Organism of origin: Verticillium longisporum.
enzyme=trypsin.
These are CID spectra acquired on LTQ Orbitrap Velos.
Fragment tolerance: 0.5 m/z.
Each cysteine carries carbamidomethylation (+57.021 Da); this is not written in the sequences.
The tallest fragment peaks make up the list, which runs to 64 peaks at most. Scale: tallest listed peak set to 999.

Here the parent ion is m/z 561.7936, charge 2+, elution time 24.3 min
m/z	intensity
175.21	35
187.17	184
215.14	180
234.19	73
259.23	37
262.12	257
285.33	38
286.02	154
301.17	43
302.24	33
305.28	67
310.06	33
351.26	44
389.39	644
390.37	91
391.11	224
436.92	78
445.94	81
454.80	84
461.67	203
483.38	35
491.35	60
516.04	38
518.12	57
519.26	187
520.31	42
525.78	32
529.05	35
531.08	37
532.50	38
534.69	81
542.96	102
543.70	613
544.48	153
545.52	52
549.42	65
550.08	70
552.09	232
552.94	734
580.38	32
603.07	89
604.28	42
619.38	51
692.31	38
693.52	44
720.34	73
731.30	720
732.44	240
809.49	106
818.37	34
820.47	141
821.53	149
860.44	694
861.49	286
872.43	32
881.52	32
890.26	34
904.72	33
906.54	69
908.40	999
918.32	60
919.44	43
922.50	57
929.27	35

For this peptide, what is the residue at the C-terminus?
Residue: lysine (K).

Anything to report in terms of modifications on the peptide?
None to report.

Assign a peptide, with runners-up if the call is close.
* TLSTTQWSAK, probability 99%

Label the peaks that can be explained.
305.28 y_3 +SAK | 491.35 y_4 +W | 619.38 y_5 +Q | 720.34 y_6 +T | 821.53 y_7 +T | 908.40 y_8 +S | 454.80 y_8++ | 215.14 b_2 +TL | 818.37 b_7 | 445.94 y_8-H2O++ | 187.17 a_2 | 552.94 prec-H2O++